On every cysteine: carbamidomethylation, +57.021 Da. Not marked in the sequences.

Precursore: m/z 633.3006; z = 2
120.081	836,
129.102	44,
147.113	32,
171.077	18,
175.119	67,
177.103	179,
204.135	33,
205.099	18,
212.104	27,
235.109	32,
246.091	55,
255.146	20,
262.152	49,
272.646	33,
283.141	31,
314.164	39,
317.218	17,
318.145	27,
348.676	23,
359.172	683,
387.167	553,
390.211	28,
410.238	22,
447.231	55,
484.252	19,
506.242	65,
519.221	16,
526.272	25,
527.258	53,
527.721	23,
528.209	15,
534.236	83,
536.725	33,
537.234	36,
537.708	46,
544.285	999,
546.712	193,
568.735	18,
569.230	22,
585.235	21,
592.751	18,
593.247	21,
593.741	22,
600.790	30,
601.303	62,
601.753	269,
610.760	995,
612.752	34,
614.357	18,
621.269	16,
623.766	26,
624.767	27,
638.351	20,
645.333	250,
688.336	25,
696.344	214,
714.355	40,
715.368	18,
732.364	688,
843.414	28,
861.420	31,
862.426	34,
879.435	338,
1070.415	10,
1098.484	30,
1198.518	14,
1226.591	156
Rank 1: (-17.03)-QAGFFSTPGGASR (secure)
Modifications: cyclisation to pyroglutamate on the N-terminus | Formula: C56H80N16O18 | Cleavages seen: 8 of 12 | Measured neutral mass: 1264.587 Da | Order taken from the database: Q1-F4, G10-A11
Ion assignments: y1 at 175.119, y2 at 262.152, y4 at 390.211, y5 at 447.231, y6 at 544.285, y6++ at 272.646, y7 at 645.333, y8 at 732.364, y9 at 879.435, b4 at 387.167, b5 at 534.236, b6 at 621.269, y6-H2O at 526.272, y6-NH3 at 527.258, y7-H2O++ at 314.164, y8-H2O at 714.355, y9-H2O at 861.420, a3 at 212.104, a4 at 359.172, a5 at 506.242, internal GF-CO at 177.103, internal GF at 205.099, internal FS at 235.109, internal PGGA at 283.141, F immonium at 120.081, y9-H2O 13C at 862.426

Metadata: Sample origin: Homo sapiens. Note that fragmentation was by HCD.